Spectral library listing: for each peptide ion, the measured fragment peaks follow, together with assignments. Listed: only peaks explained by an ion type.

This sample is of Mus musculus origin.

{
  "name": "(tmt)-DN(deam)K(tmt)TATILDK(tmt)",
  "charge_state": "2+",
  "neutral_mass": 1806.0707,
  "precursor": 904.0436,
  "mz_array": [230.171, 345.198, 376.276, 460.225, 491.303, 604.387, 674.435, 717.470, 817.482, 918.534, 972.595, 989.568, 1072.610, 1090.618, 1431.809],
  "intensity_array": [1000, 120, 550, 192, 101, 78, 54, 54, 92, 57, 67, 73, 68, 84, 133],
  "annotation": ["tag ion", "b1", "y1", "b2", "y2", "y3", "y8^2+", "y4", "b3", "b4", "y7-18", "b5", "b6-18", "b6", "b9"]
}
Match probability: 99%

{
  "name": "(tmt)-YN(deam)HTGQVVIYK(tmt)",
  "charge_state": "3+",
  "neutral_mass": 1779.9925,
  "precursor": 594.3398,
  "mz_array": [110.072, 136.076, 230.171, 323.164, 364.683, 373.688, 376.277, 393.193, 402.198, 457.223, 466.228, 508.262, 515.763, 539.340, 617.326, 645.321, 652.425, 751.494, 803.391, 850.562, 931.450],
  "intensity_array": [370, 141, 452, 320, 196, 277, 648, 258, 290, 207, 766, 727, 122, 1000, 118, 367, 681, 380, 224, 91, 117],
  "annotation": ["immonium H", "immonium Y", "tag ion", "b3^2+", "b4-18^2+", "b4^2+", "y1", "b5-18^2+", "b5^2+", "b6-18^2+", "b6^2+", "b2", "b7^2+", "y2", "a3", "b3", "y3", "y4", "b5", "y5", "b6"]
}
Match probability: 99%

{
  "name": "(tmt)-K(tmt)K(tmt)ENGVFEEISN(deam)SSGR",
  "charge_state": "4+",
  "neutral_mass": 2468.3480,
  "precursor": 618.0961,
  "mz_array": [120.081, 158.093, 175.120, 230.171, 277.119, 396.596, 406.205, 415.604, 448.626, 497.650, 521.233, 540.664, 583.678, 594.393, 601.353, 608.265, 622.902, 672.436, 721.349, 745.971, 810.493, 850.392, 875.014, 979.436, 1126.504],
  "intensity_array": [398, 106, 122, 316, 106, 94, 764, 329, 292, 211, 249, 385, 220, 88, 109, 1000, 385, 413, 343, 239, 385, 208, 312, 162, 118],
  "annotation": ["immonium F", "y1-17", "y1", "tag ion", "int. FE", "b4^3+", "y4", "b5^3+", "b6^3+", "b7^3+", "y5", "b8^3+", "b9^3+", "b4^2+", "int. K(tmt)EN", "y6", "b5^2+", "b6^2+", "y7", "b7^2+", "b8^2+", "y8", "b9^2+", "y9", "y10"]
}
Match probability: 99%

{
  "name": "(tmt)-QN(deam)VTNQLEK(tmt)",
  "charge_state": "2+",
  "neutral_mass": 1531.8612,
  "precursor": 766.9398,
  "mz_array": [230.171, 330.235, 358.230, 376.277, 473.257, 505.320, 544.331, 572.326, 618.405, 673.374, 746.464, 787.417, 860.507, 887.482, 915.477, 961.555, 1028.561, 1060.623, 1157.604, 1175.650],
  "intensity_array": [1000, 165, 229, 374, 912, 221, 74, 220, 177, 138, 76, 183, 103, 83, 265, 143, 82, 87, 81, 80],
  "annotation": ["tag ion", "a1", "b1", "y1", "b2", "y2", "a3", "b3", "y3", "b4", "y4", "b5", "y5", "a6", "b6", "y6", "b7", "y7", "b8", "y8"]
}
Match probability: 99%